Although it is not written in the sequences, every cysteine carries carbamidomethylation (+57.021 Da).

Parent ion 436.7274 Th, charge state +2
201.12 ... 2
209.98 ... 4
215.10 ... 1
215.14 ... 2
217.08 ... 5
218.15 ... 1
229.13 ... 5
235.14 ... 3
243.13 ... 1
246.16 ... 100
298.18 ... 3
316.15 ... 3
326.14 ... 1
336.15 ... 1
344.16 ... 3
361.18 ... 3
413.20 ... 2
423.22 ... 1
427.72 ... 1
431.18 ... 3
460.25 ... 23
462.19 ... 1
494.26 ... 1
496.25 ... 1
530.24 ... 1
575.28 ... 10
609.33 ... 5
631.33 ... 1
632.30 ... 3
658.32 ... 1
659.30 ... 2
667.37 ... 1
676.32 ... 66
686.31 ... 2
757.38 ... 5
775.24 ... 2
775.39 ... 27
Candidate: PVTDVDAR, confident
PTMs: none
Molecular formula: C36H61N11O14
Calculated mass: 871.4399 Da
Intensity explained: 89%
Cleavages seen: 6 of 7
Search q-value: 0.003
Protein match: Phycobiliprotein ApcE (apcE, O68973)
Residues: 694-701
Observed mass: 871.440 Da
Specificity: one end was not made by the enzyme
Order not fixed by the main ion series: A7-R8
Labelled peaks:
201.12 ... 2 [int VT]
209.98 ... 4 [none]
215.10 ... 1 [int DV]
215.14 ... 2 [none]
217.08 ... 5 [int TD]
218.15 ... 1 [none]
229.13 ... 5 [y2-17]
235.14 ... 3 [none]
243.13 ... 1 [none]
246.16 ... 100 [y2]
298.18 ... 3 [b3]
316.15 ... 3 [int VTD]
326.14 ... 1 [none]
336.15 ... 1 [none]
344.16 ... 3 [y3-17]
361.18 ... 3 [y3]
413.20 ... 2 [b4]
423.22 ... 1 [none]
427.72 ... 1 [prec-18^2+]
431.18 ... 3 [int TDVD]
460.25 ... 23 [y4]
462.19 ... 1 [none]
494.26 ... 1 [b5-18]
496.25 ... 1 [none]
530.24 ... 1 [none]
575.28 ... 10 [y5]
609.33 ... 5 [none]
631.33 ... 1 [none]
632.30 ... 3 [none]
658.32 ... 1 [y6-18]
659.30 ... 2 [y6-17]
667.37 ... 1 [none]
676.32 ... 66 [y6]
686.31 ... 2 [none]
757.38 ... 5 [y7-18]
775.24 ... 2 [none]
775.39 ... 27 [y7]

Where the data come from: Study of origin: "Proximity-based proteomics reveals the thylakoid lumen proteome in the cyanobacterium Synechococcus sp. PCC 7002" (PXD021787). The study covers Synechococcus sp. and Picosynechococcus sp. PCC 7002. Recorded for this sample: strain: PCC 7002; material: cells; medium: A+ medium, 37 °C, continuous light; treatment: biotin-phenol 2.5 mM 30 min then H2O2 10 mM 1 min (APEX2 labelling); extract: streptavidin enrichment of biotinylated proteins, on-bead trypsin digest. Cleaved with trypsin. The mass spectrometer was Q Exactive HF-X. These are deconvoluted peaks, so an ion of higher charge, the precursor included, can appear at its 1+ m/z.